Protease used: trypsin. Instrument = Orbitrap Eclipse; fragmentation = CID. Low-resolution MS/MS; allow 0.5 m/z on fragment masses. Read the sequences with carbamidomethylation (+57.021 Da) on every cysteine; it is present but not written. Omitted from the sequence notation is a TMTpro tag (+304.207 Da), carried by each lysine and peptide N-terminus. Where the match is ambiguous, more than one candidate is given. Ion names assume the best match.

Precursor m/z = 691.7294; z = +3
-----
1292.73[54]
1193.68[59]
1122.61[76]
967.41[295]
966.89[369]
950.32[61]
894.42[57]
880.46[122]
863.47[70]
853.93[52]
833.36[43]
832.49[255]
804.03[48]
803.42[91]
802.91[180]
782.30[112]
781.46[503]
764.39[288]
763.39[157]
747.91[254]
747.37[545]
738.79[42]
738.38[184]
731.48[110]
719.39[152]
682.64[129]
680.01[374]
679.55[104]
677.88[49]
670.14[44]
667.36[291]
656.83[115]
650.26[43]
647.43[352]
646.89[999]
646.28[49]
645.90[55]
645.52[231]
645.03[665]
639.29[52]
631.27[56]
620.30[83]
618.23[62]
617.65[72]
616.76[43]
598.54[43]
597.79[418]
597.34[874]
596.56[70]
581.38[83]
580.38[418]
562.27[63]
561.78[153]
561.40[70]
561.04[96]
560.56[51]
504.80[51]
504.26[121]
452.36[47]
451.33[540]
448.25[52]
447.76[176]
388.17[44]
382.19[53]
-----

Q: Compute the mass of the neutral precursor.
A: Mass (neutral) 2072.166 Da, computed as (m/z − 1.00728) × 3.

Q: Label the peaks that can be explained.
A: 451.33 is y1 +K, 580.38 is y2 +E, 667.36 is y3 +S, 781.46 is y4 +N, 880.46 is y5 +V, 731.48 is b4, 894.42 is b5 +Y, 447.76 is b5^2, 504.26 is b6^2 +L, 1122.61 is b7 +D, 561.78 is b7^2, 1193.68 is b8 +A, 597.34 is b8^2, 1292.73 is b9 +V, 646.89 is b9^2, 747.37 is b11^2 +NS, 763.39 is y4-H2O, 863.47 is y5-NH3, 738.38 is b11-H2O^2, 802.91 is b12-H2O^2, 764.39 is y4-NH3 or y11^2, 452.36 is y1 isotope, 581.38 is y2 isotope, 782.30 is y4 isotope

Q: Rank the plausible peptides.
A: EIIAYLDAVNSEK [99%]